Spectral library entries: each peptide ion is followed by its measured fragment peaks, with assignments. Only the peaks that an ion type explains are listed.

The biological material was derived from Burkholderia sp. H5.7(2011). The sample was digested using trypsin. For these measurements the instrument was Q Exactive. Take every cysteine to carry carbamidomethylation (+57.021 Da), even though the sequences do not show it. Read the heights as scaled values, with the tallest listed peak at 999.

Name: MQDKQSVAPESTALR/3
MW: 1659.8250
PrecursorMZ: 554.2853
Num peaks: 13
175.119 236 y(1)
260.105 128 b(2)
378.201 65 y(7)-H2O(2+)
387.212 581 y(7)(2+)
460.287 88 y(4)
530.295 65 y(5)-NH3
547.320 596 y(5)
658.356 83 y(6)-H2O
676.363 386 y(6)
718.318 107 b(6)
756.393 92 y(7)-NH3
773.417 999 y(7)
844.451 251 y(8)
Est. probability: 99%

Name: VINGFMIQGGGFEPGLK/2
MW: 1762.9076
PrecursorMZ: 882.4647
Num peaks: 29
129.102 62 y(1)-H2O
147.113 59 y(1)
172.072 76 int NG
185.165 312 a(2)
213.160 158 b(2)
268.165 66 int PGL
319.140 339 int NGF
327.204 58 b(3)
336.137 65 int GFM
384.225 96 b(4)
414.271 999 y(4)
450.180 135 int NGFM
503.300 89 a(5)
525.306 59 y(5)-H2O
531.295 63 b(5)
543.317 80 y(5)
645.307 89 b(6)-NH3
662.334 67 b(6)
747.405 63 y(7)
804.428 107 y(8)
861.448 475 y(9)
971.492 79 y(10)-H2O
972.482 294 y(10)-NH3
989.507 322 y(10)
1102.592 325 y(11)
1233.631 296 y(12)
1380.704 56 y(13)
1437.720 93 y(14)
1551.761 70 y(15)
Est. probability: 99%

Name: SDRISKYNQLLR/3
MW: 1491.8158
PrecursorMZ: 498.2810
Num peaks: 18
136.076 999 immonium Y
175.119 546 y(1)
288.202 323 y(2)
359.166 123 b(3)
401.287 523 y(3)
416.718 307 b(7)-H2O(2+)
425.722 207 b(7)(2+)
430.925 110 y(10)(3+)
472.254 129 b(4)
492.275 108 precursor-H2O(3+)
492.605 392 precursor-NH3(3+)
512.322 162 y(4)-NH3
529.345 566 y(4)
559.283 279 b(5)
643.391 720 y(5)
687.377 613 b(6)
806.454 276 y(6)
850.433 102 b(7)
Est. probability: 99%